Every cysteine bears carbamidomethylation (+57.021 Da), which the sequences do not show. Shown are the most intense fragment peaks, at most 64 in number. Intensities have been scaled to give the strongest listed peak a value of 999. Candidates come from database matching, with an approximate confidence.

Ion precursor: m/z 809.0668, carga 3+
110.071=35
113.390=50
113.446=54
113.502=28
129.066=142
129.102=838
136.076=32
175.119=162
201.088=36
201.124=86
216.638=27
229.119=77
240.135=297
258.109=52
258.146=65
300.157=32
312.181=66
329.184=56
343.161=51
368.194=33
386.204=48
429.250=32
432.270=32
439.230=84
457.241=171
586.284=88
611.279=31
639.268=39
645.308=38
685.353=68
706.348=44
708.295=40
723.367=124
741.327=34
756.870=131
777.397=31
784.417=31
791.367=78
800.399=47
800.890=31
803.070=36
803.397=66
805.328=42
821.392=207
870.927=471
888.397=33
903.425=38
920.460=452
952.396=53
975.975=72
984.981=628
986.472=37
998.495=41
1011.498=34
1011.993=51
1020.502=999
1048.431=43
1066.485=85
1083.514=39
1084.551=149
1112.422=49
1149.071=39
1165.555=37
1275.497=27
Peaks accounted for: 129.066 is b2; 136.076 is imm Y; 175.119 is y1; 201.088 is internal AE; 201.124 is internal EV-CO; 216.638 is y3(2+); 229.119 is internal EV; 240.135 is internal EK-H2O; 258.109 is b3; 258.146 is internal EK; 300.157 is internal AEV; 329.184 is internal AEK; 368.194 is b4-H2O; 386.204 is b4; 429.250 is a5; 432.270 is y3; 439.230 is b5-H2O; 457.241 is b5; 586.284 is b6; 685.353 is b7; 706.348 is y11(2+); 723.367 is y18(3+); 756.870 is y12(2+); 784.417 is b8; 803.070 is p-H2O(3+); 803.397 is p-NH3(3+); 821.392 is y13(2+); 870.927 is y14(2+); 903.425 is y7-NH3; 975.975 is y16-H2O(2+); 984.981 is y16(2+); 1011.498 is y17-H2O(2+); 1011.993 is y17-NH3(2+); 1020.502 is y17(2+); 1066.485 is y8-NH3; 1083.514 is y8; 1084.551 is y18(2+); 1149.071 is y19(2+); 1165.555 is y9-NH3
Leading candidate: GAEKAEVVETTQVYTEEETRR
Certainty: confident, 99%
Molecular formula: C101H165N29O40
Precursor mass error: +0.7 ppm
Bonds covered: 12 of 20
Protein: Plectin (PLEC, Q15149)
Organism: Homo sapiens

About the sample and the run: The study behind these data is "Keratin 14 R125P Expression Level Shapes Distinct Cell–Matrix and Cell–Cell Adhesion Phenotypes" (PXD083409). The sample was taken from Homo sapiens. The proteins underwent trypsin digestion. The experiment used Q Exactive HF as its mass spectrometer.